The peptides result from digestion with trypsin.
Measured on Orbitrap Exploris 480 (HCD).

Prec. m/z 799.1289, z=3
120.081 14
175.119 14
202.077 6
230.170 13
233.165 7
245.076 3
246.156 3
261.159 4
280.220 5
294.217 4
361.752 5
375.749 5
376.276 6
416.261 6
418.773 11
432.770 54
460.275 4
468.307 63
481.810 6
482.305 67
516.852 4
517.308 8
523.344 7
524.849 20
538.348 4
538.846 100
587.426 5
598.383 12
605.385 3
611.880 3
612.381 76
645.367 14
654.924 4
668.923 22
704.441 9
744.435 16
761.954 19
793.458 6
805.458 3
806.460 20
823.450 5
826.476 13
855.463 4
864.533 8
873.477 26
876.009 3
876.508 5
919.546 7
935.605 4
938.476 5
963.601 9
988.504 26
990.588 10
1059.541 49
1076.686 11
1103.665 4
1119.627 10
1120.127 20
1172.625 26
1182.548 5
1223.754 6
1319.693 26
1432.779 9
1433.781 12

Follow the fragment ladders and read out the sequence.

A neutral mass of 2394.365 Da follows from the precursor at m/z 799.1289 with charge 3+.

y ladder from the C-terminus, baseline water + proton = 19.018:
y1 175.119: +156.101 = R
y2 246.156: +71.037 = A
y4 416.261: +170.105 = a gap, perhaps A + V, or G + L/I
y5 517.308: +101.047 = T
y6 645.367: +128.059 = Q
y7 744.435: +99.068 = V
y8 873.477: +129.042 = E
y9 988.504: +115.027 = D
y10 1059.541: +71.037 = A
y11 1172.625: +113.084 = L/I
y12 1319.693: +147.068 = F
y13 1432.779: +113.086 = L/I
How far from the last y ion to MH+? 962.59 = an unread stretch

From the N-terminus, the b series, with one proton (1.007) as its origin:
b1 587.426: +586.419 = K(+229.16) with the terminal +229.16
b3 864.533: +277.107 = a gap, perhaps N + Y
b4 963.601: +99.068 = V
b5 1076.686: +113.085 = L/I
b6 1223.754: +147.068 = F

That gives [TMT6plex]-K[TMT6plex](277.107 Da)VLFLADEVQT(170.105 Da)AR; these steps do not settle the rest. Leu and Ile weigh the same, so both are written L.

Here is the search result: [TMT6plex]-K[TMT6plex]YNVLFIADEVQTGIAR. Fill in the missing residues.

- YN: calculated 277.106, observed 277.107
- GI: calculated 170.106, observed 170.105
Whole peptide: calculated 2394.368 Da, measured 2394.365.

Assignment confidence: 99%
Assigned peaks:
120.081 → immonium F
175.119 → y1+
230.170 → intact tag
233.165 → internal LF-CO
245.076 → internal DE
246.156 → y2+
261.159 → internal LF
294.217 → b1++
375.749 → b2++
416.261 → y4+
432.770 → b3++
482.305 → b4++
517.308 → y5+
538.846 → b5++
587.426 → b1+
612.381 → b6++
645.367 → y6+
668.923 → b7++
704.441 → b8++
744.435 → y7+
761.954 → b9++
793.458 → precursor-NH3+++
823.450 → y15++
826.476 → b10++
855.463 → y8-H2O+
864.533 → b3+
873.477 → y8+
876.009 → b11++
876.508 → b11++ isotope
935.605 → a4+
963.601 → b4+
988.504 → y9+
1059.541 → y10+
1076.686 → b5+
1172.625 → y11+
1223.754 → b6+
1319.693 → y12+
1432.779 → y13+
1433.781 → y13+ isotope